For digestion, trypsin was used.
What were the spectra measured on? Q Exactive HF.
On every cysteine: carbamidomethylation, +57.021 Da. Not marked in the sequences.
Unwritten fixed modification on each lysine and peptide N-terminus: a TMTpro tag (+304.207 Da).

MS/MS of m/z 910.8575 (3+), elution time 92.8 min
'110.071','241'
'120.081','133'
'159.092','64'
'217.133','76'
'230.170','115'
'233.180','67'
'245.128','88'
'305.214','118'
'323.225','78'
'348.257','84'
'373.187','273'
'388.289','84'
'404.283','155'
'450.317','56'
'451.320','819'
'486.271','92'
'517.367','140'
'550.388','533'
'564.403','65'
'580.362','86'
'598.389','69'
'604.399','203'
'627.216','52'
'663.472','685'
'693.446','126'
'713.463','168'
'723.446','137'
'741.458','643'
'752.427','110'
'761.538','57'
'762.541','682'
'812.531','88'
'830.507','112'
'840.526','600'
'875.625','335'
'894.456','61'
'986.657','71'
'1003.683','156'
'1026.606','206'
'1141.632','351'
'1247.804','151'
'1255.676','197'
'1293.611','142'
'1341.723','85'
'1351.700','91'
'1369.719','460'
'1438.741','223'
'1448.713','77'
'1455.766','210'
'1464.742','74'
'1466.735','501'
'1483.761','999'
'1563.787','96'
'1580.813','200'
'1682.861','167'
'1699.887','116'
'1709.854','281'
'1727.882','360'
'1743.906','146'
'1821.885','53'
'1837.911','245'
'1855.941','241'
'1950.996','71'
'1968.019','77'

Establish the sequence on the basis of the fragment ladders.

The neutral mass calculated from the precursor m/z 910.8575 and charge 3+ is 2729.551 Da.

From the C-terminus, the y series, with water plus one proton (19.018) as its origin:
y1 451.320: +432.302 = K(+304.21)
y2 550.388: +99.068 = V
y3 663.472: +113.084 = L/I
y4 762.541: +99.069 = V
y5 875.625: +113.084 = L/I
y6 1003.683: +128.058 = Q
y8 1247.804: +244.121 = possibly F + P, or L/I + M (order not shown)
From the end of the y ladder to the whole peptide (MH+): 1482.75 = a gap that this step does not resolve

b series | from N-terminus | start H+ (1.007):
b1 404.283: +403.276 = V with the terminal +304.21
b2 517.367: +113.084 = L/I
b3 604.399: +87.032 = S
b4 741.458: +137.059 = H
b5 840.526: +99.068 = V
b6 1026.606: +186.080 = W
b7 1141.632: +115.026 = D
b8 1255.676: +114.044 = N
b9 1369.719: +114.043 = N
b10 1483.761: +114.042 = N
b11 1580.813: +97.052 = P
b12 1727.882: +147.069 = F
b13 1855.941: +128.059 = Q

Assigned peptide VISHVWDNNNPFQIVLVK, theoretical mass 2729.551 Da. These steps cannot tell L from I.

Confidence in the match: very strong, 99%
Fragment annotation:
- 110.07: immonium H
- 120.08: immonium F
- 159.09: immonium W
- 217.13: int. PF-CO
- 245.13: int. PF
- 305.21: tag ion
- 373.19: int. PFQ
- 404.28: b1
- 451.32: y1
- 486.27: int. PFQI
- 517.37: b2
- 550.39: y2
- 604.40: b3
- 663.47: y3
- 713.46: a4
- 723.45: b4-H2O
- 741.46: b4
- 762.54: y4
- 812.53: a5
- 840.53: b5
- 875.63: y5
- 986.66: y6-NH3
- 1003.68: y6
- 1026.61: b6
- 1141.63: b7
- 1247.80: y8
- 1255.68: b8
- 1341.72: a9
- 1351.70: b9-H2O
- 1369.72: b9
- 1455.77: a10
- 1466.74: b10-NH3
- 1483.76: b10
- 1563.79: b11-NH3
- 1580.81: b11
- 1699.89: a12
- 1727.88: b12
- 1855.94: b13